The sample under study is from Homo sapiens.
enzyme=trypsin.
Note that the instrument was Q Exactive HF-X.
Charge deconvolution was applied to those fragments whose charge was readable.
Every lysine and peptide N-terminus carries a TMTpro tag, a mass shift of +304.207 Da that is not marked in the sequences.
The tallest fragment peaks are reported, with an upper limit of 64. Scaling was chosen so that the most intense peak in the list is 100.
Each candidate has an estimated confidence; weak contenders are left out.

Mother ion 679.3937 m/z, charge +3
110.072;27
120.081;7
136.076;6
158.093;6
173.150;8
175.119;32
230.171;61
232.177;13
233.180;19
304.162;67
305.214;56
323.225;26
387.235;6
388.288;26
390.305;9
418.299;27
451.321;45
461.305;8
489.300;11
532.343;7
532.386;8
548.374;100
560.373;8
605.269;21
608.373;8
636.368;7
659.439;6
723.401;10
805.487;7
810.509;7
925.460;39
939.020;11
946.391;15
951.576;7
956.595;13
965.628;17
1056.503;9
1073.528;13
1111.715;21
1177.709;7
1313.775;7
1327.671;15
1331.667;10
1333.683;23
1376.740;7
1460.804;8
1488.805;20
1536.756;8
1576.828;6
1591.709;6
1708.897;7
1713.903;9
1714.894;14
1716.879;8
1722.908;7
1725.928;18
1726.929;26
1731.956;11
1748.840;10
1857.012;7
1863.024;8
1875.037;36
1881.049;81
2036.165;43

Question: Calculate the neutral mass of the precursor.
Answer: 2035.159 Da, from (m/z − 1.00728) × 3.

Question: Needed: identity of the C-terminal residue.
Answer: K, that is, lysine.

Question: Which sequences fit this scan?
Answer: PSFSSDMKPK, 99%

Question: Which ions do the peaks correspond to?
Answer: y2+ 548.374, whole tag 305.214, y1+ 451.321, precursor+ 2036.165, b6+ 925.460, y4+ 1111.715, b8+ 1488.805, b2+ 489.300, b4+ 723.401, b7+ 1056.503, a3+ 608.373, a8+ 1460.804, a2+ 461.305, imm. F 120.081, b3+ 636.368, y6+ 1313.775